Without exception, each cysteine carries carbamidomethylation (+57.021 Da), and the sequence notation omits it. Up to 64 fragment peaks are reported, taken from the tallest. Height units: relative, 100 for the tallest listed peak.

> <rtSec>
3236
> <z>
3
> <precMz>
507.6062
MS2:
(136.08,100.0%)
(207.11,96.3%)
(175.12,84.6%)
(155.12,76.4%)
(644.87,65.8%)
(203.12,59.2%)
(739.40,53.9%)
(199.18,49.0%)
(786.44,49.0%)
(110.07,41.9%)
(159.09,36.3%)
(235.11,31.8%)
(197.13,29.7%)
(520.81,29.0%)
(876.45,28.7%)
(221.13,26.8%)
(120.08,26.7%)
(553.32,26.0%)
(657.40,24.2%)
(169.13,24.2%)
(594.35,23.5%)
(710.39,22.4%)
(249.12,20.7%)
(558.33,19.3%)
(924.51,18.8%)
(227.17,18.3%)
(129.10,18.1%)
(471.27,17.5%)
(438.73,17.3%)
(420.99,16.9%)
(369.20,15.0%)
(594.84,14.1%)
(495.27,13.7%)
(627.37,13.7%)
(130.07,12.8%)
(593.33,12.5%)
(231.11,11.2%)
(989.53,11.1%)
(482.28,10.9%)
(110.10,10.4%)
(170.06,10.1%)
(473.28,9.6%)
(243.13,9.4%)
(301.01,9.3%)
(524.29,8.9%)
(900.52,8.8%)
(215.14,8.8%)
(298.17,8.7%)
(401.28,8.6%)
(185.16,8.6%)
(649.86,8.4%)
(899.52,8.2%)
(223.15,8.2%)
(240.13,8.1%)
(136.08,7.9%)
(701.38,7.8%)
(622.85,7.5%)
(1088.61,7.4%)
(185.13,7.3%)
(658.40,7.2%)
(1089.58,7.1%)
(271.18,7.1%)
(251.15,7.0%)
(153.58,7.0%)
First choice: AYTPVLHWALGHR
Chance of being right: 0.99
Mods: none; Monoisotopic mass: 1519.8048 Da; Mass error: -5.3 ppm; Matched intensity: 40%; Cleavages seen: 10 of 12; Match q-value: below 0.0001; Organism: Nitrospira moscoviensis; Neutral mass: 1519.797 Da
Fragment annotation: 110.07 (Imm-H), 136.08 (Imm-Y), 159.09 (Imm-W), 175.12 (y1), 207.11 (a2), 235.11 (b2), 298.17 (internal TPV), 369.20 (y3), 438.73 (y7++), 482.28 (y4), 495.27 (y8++), 553.32 (y5), 593.33 (y10++), 739.40 (y6), 876.45 (y7), 1088.61 (y9)

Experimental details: In terms of species, the sample is from Nitrospira moscoviensis. Soluble proteins: bead/sonication lysis, TCA precipitation, urea, DTT/IAM, trypsin, high pH RP fractionation (8 fractions). Membranes: French press, ultracentrifugation, DDM solubilisation, LysC/trypsin/chymotrypsin digests, Oasis HLB. Nano-LC DDA on Q Exactive Plus, duplicate injections. Recorded for this sample: run type: fraction series; strain: M-1; genome: NZ_CP011801.1; material: cells; medium: NOB mineral salts medium with nitrite; setting: membrane bioreactor, steady state; extract: soluble protein fraction, high pH reversed-phase fractionated; fraction: high pH fraction 8. Digestion: trypsin.